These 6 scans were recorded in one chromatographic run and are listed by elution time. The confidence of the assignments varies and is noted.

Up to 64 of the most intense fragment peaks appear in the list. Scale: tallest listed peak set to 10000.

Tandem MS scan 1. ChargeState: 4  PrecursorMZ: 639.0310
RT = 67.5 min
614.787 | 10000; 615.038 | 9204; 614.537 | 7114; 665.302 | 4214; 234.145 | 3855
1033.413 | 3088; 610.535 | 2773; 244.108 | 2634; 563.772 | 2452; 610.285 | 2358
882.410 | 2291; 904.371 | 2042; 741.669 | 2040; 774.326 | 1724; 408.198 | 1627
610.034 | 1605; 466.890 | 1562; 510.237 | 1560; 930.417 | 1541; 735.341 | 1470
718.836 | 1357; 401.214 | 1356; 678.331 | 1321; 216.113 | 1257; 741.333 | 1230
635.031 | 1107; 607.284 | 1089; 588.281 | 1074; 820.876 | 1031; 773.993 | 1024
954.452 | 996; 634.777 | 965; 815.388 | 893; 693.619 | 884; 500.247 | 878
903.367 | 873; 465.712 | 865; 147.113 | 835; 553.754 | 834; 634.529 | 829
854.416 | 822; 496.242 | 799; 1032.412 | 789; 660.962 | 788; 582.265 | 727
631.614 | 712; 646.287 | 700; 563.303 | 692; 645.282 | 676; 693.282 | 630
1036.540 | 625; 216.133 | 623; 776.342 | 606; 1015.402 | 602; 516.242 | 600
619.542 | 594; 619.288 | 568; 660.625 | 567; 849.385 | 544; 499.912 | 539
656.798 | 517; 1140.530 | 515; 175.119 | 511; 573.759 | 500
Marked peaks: parent-H3PO4⁴⁺ 13C 614.787, parent-H3PO4⁴⁺ 13C2 615.038, parent-H3PO4⁴⁺ 614.537, b12-H3PO4²⁺ 665.302, y2 234.145, y10²⁺ 563.772, b7 882.410, b20³⁺ 13C 774.326, y7²⁺ 408.198, b8²⁺ 510.237, y8 930.417, b6 735.341, y14-H3PO4²⁺ 718.836, y6 678.331, parent-NH3⁴⁺ 13C 635.031, b5 607.284, b15-H3PO4²⁺ 820.876, b20³⁺ 773.993, parent-NH3⁴⁺ 634.777, y7 815.388, b18³⁺ 13C 693.619, y8²⁺ 465.712, y1 147.113, b9²⁺ 553.754, parent-H2O⁴⁺ 634.529, a7 854.416, b10²⁺ 582.265, y5 563.303, b18³⁺ 693.282, y2-H2O 216.133
Shortlist:
* RTGYEQFHSGPS(+79.97)PVDHDSLESK (fairly confident)
Modified residues: phosphorylation on S12; Mass error: -0.8 ppm; Share of listed intensity explained: 63%

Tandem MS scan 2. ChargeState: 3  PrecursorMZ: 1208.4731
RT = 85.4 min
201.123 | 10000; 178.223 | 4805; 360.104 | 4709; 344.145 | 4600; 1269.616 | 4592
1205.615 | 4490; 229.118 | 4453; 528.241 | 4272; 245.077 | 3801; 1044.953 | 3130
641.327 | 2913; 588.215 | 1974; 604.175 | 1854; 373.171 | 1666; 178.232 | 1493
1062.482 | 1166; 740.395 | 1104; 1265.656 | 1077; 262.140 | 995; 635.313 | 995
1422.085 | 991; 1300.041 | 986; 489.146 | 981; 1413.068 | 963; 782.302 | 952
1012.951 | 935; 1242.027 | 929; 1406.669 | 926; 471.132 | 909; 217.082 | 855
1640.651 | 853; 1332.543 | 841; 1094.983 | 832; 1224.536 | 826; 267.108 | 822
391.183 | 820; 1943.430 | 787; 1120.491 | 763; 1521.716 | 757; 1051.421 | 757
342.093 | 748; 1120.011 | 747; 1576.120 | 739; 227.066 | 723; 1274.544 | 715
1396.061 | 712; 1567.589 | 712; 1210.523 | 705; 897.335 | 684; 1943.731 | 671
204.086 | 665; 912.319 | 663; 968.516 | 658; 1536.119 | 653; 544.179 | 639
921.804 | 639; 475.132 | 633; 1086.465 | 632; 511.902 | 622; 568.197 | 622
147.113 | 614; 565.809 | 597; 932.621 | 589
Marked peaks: a2 201.123, DED internal 360.104, b3 344.145, y11 1269.616, y11-CH4SO 1205.615, b2 229.118, y4 528.241, DE internal 245.077, y18²⁺ 1044.953, y5 641.327, b5 588.215, y3-H2O 373.171, y6 740.395, y2 262.140, y11²⁺ 635.313, DEDE internal 489.146, y18-CH4SO²⁺ 1012.951, y12 1406.669, DE-CO internal 217.082, EH internal 267.108, y3 391.183, DED-H2O internal 342.093, DE-H2O internal 227.066, y24²⁺ 1396.061, DEDD internal 475.132, y1 147.113
Shortlist:
* DLDEDEDEDEDDVGEHEDDHPGM(+15.99)EVVLHEDK isolated at M+1 (tentative)
* DLDEDEDEDEDDVGEHEDDHP(+15.99)GMEVVLHEDK isolated at M+1 (tentative)
Positional isomers that this scan does not fully resolve.

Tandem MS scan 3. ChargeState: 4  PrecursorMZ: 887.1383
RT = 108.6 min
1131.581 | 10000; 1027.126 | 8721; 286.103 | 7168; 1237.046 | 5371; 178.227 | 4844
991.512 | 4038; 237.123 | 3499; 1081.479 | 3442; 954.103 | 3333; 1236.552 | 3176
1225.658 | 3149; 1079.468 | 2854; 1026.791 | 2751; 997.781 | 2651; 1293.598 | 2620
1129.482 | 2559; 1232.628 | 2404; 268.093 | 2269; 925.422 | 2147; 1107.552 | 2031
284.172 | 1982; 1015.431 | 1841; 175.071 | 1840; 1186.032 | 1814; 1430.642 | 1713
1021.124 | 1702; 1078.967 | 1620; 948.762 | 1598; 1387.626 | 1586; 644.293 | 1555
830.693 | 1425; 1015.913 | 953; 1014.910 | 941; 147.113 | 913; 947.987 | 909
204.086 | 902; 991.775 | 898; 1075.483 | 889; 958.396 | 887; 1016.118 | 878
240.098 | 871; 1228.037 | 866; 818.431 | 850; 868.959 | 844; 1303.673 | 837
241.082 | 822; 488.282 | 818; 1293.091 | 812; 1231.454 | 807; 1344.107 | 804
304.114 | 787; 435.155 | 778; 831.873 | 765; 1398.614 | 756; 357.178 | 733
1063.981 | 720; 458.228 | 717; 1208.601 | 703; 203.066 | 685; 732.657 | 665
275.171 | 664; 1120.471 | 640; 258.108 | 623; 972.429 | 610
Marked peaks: y26³⁺ 13C 1027.126, b3-H2O 286.103, y20²⁺ 13C 1237.046, y24³⁺ 954.103, y20²⁺ 1236.552, y17²⁺ 13C 1079.468, y26³⁺ 1026.791, y25³⁺ 997.781, y21²⁺ 13C 1293.598, y18²⁺ 1129.482, y2 284.172, a2 175.071, y19²⁺ 1186.032, y24²⁺ 1430.642, y17²⁺ 1078.967, y16²⁺ 1014.910, y1 147.113, y20-NH3²⁺ 1228.037, y21²⁺ 1293.091, b3 304.114, b2 203.066, y18-H2O²⁺ 1120.471
Shortlist:
* DSTYSMSSTLTLTKDEYERHNSYTC(+45.99)EATHK isolated at M+1 (fairly confident)
Modified residues: methylthio (MMTS) blocking on C25; Share of listed intensity explained: 45%

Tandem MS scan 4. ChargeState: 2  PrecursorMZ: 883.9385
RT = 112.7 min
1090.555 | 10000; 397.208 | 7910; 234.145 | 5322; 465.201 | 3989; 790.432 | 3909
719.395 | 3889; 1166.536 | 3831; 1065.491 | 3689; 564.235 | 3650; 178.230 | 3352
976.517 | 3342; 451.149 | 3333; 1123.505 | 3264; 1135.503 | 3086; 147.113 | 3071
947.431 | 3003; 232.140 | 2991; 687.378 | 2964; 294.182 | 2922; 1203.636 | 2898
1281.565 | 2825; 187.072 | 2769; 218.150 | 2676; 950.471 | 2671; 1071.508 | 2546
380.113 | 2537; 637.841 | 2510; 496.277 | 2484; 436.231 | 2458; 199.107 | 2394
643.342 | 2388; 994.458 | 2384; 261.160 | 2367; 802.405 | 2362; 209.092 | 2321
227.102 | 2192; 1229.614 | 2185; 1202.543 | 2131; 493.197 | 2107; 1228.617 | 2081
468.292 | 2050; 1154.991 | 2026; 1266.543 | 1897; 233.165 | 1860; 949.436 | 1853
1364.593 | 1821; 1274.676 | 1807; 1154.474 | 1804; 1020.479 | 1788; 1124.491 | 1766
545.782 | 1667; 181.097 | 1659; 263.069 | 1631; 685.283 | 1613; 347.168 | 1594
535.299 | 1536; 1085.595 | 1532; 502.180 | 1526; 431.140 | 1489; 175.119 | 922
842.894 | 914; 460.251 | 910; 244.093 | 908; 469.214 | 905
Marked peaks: y10 1090.555, a4 465.201, y8 790.432, y7 719.395, b5 564.235, y9 976.517, C(+47.98)DIA internal 451.149, y1 147.113, y11 1203.636, y2 218.150, b3 380.113, y12²⁺ 637.841, b4 493.197, y12 1274.676, y10²⁺ 545.782
Shortlist:
* IC(+47.98)DIAINWAGGLHHAK (fairly confident)
Modified residues: trioxidation on C2; Mass error: +3.1 ppm; Share of listed intensity explained: 31%

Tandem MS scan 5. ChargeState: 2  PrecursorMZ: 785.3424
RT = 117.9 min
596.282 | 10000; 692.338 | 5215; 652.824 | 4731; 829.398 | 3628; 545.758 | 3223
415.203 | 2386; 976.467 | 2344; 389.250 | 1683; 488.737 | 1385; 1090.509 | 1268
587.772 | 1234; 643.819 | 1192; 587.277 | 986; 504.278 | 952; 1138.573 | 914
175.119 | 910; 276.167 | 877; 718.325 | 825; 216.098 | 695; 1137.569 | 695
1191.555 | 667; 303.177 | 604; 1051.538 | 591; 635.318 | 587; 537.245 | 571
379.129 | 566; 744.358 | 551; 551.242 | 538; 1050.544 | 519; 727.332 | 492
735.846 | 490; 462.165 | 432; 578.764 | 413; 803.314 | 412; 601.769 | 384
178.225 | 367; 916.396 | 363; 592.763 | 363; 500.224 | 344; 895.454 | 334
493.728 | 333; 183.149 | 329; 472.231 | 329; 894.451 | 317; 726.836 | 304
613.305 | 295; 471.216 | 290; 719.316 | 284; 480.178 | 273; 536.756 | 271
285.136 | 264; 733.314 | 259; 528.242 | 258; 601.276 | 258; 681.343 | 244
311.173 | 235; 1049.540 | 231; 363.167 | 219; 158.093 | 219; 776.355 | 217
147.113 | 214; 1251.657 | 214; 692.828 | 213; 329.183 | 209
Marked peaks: y10²⁺ 596.282, y6 692.338, y11²⁺ 652.824, y7 829.398, y9²⁺ 545.758, y7²⁺ 415.203, y8 976.467, y3 389.250, y8²⁺ 488.737, y9 1090.509, y10-NH3²⁺ 587.772, y11-H2O²⁺ 643.819, y10-H2O²⁺ 587.277, y4 504.278, y1 175.119, y2 276.167, TN internal 216.098, y10 1191.555, y5 635.318, y9-NH3²⁺ 537.245, b3 379.129, b4-H2O 462.165, TNFH internal 500.224, y12-H2O²⁺ 719.316, b4 480.178, y9-H2O²⁺ 536.756, FH internal 285.136, LTN-H2O internal 311.173, TNF internal 363.167, y1-NH3 158.093, LTN internal 329.183
Shortlist:
* NC(+47.98)LTNFHGMDLTR (fairly confident)
Modified residues: trioxidation on C2; Mass error: -0.6 ppm; Share of listed intensity explained: 78%

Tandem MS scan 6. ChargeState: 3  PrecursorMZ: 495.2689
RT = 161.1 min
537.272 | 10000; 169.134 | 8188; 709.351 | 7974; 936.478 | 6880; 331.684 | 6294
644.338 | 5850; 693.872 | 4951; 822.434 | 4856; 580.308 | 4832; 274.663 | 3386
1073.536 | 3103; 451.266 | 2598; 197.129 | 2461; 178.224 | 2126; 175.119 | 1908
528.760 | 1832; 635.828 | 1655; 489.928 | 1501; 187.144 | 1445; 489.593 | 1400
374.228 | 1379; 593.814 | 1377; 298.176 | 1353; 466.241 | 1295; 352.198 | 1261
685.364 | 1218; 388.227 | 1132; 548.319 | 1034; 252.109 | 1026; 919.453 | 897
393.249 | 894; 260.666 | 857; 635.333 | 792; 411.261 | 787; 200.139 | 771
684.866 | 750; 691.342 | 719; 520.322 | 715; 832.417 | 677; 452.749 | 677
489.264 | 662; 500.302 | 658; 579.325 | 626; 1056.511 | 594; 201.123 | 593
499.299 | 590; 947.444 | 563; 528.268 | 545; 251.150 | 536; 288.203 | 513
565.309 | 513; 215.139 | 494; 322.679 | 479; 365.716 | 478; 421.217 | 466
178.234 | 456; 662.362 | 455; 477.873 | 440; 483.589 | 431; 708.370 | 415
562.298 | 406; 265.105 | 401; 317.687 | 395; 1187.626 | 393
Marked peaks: y8²⁺ 537.272, a2 169.134, y5 709.351, y7 936.478, b6²⁺ 331.684, y10²⁺ 644.338, y11²⁺ 693.872, y6 822.434, y4 580.308, b5²⁺ 274.663, y8 1073.536, y3 451.266, b2 197.129, y1 175.119, y8-NH3²⁺ 528.760, y10-NH3²⁺ 635.828, parent-NH3³⁺ 13C 489.928, TI-CO internal 187.144, parent-NH3³⁺ 489.593, y9²⁺ 593.814, b3 298.176, TIHN internal 466.241, TIH internal 352.198, y11-NH3²⁺ 685.364, b7²⁺ 388.227, b5 548.319, HN internal 252.109, y7-NH3 919.453, b4-H2O 393.249, y10-H2O²⁺ 635.333, b4 411.261, y11-H2O²⁺ 684.866, y5-H2O 691.342, a5 520.322, b8²⁺ 452.749, parent-H2O³⁺ 489.264, y8-NH3 1056.511, VT internal 201.123, y8-H2O²⁺ 528.268, IH internal 251.150, y2 288.203, TI internal 215.139, b6-H2O²⁺ 322.679, b6 662.362, y4-H2O 562.298
Shortlist:
* PVTIHNLEEYLR (confident)
Modified residues: none; Mass error: +1.2 ppm; Share of listed intensity explained: 89%

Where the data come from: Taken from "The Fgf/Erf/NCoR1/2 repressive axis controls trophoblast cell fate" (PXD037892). This one is from Mus musculus. The study asks how Fgf/Erk signalling inhibition in mouse trophoblast stem cells turns the repressor Erf into a partner of the NCoR1/2 co-repressor complex to drive differentiation. Flag-tagged Erf or Tbl1x was pulled down from nuclear extracts of PD0325901-treated cells and interactors were identified by mass spectrometry. These two runs are Tbl1x-3xFlag pull-downs after PD treatment. Anti-FLAG M2 co-immunoprecipitation from nuclear extracts of Tbl1x-3xFlag trophoblast stem cells; on-bead trypsin/LysC digestion; nano RSLC coupled to Orbitrap Fusion Lumos or Q Exactive HF. Protein digestion was performed with trypsin. Fragmentation: HCD.